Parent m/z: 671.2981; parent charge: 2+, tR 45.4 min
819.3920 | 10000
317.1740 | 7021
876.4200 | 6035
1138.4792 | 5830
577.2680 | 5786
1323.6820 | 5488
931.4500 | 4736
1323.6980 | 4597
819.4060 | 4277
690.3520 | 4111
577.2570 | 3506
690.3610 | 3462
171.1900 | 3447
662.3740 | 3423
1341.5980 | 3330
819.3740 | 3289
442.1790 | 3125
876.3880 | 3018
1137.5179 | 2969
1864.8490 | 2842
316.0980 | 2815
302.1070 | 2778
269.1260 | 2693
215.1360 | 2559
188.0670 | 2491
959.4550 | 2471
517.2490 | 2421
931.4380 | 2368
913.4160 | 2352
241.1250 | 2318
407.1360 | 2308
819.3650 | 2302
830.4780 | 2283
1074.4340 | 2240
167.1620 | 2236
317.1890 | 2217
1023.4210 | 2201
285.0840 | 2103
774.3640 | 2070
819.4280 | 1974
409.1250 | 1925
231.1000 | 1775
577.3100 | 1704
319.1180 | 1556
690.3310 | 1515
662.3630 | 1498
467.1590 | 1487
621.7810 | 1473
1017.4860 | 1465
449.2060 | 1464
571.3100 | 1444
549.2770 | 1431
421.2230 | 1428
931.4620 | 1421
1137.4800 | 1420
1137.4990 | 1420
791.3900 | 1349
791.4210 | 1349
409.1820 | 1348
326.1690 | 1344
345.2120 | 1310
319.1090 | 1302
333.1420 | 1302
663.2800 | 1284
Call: REYQLEGM[Oxidation]NW
How sure: very high
Modifications: oxidation on M8 | Theoretical neutral mass: 1340.5819 Da | Precursor mass error: -0.2 ppm | Intensity explained: 26% | Cleavages seen: 7 of 9 | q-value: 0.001 | From protein: Chromodomain-helicase-DNA-binding protein 6 (CHD6, Q8TD26) | Location: 462-471 | Taxon: Homo sapiens | Order not shown by the fragments: R1-Y3
Ion assignments:
819.3920 | 10000 (?)
317.1740 | 7021 (?)
876.4200 | 6035 (b7)
1138.4792 | 5830 (?)
577.2680 | 5786 (b4)
1323.6820 | 5488 (?)
931.4500 | 4736 (?)
1323.6980 | 4597 (?)
819.4060 | 4277 (b6)
690.3520 | 4111 (?)
577.2570 | 3506 (?)
690.3610 | 3462 (b5)
171.1900 | 3447 (?)
662.3740 | 3423 (?)
1341.5980 | 3330 (p)
819.3740 | 3289 (?)
442.1790 | 3125 (?)
876.3880 | 3018 (y7-NH3)
1137.5179 | 2969 (?)
1864.8490 | 2842 (?)
316.0980 | 2815 (?)
302.1070 | 2778 (y2-NH3)
269.1260 | 2693 (b2-NH3)
215.1360 | 2559 (?)
188.0670 | 2491 (?)
959.4550 | 2471 (b8-CH4SO)
517.2490 | 2421 (?)
931.4380 | 2368 (?)
913.4160 | 2352 (?)
241.1250 | 2318 (?)
407.1360 | 2308 (?)
819.3650 | 2302 (?)
830.4780 | 2283 (?)
1074.4340 | 2240 (?)
167.1620 | 2236 (?)
317.1890 | 2217 (?)
1023.4210 | 2201 (b8)
285.0840 | 2103 (?)
774.3640 | 2070 (?)
819.4280 | 1974 (?)
409.1250 | 1925 (?)
231.1000 | 1775 (?)
577.3100 | 1704 (?)
319.1180 | 1556 (?)
690.3310 | 1515 (?)
662.3630 | 1498 (a5)
467.1590 | 1487 (?)
621.7810 | 1473 (?)
1017.4860 | 1465 (?)
449.2060 | 1464 (b3)
571.3100 | 1444 (?)
549.2770 | 1431 (a4)
421.2230 | 1428 (a3)
931.4620 | 1421 (?)
1137.4800 | 1420 (?)
1137.4990 | 1420 (b9)
791.3900 | 1349 (?)
791.4210 | 1349 (?)
409.1820 | 1348 (?)
326.1690 | 1344 (?)
345.2120 | 1310 (?)
319.1090 | 1302 (int. GM[Oxidation]N)
333.1420 | 1302 (?)
663.2800 | 1284 (?)

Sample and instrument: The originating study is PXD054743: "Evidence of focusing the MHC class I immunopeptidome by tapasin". The sample material stems from Homo sapiens. The sample: strain: LCL 721.220; material: B-lymphoblast cell line; genotype: HLA-B*44:05 W147A mutant with tapasin; extract: MHC class I immunoaffinity purified peptides, acid eluted; fraction: 3. Protease digestion: not performed. Instrument used: TripleTOF 5600.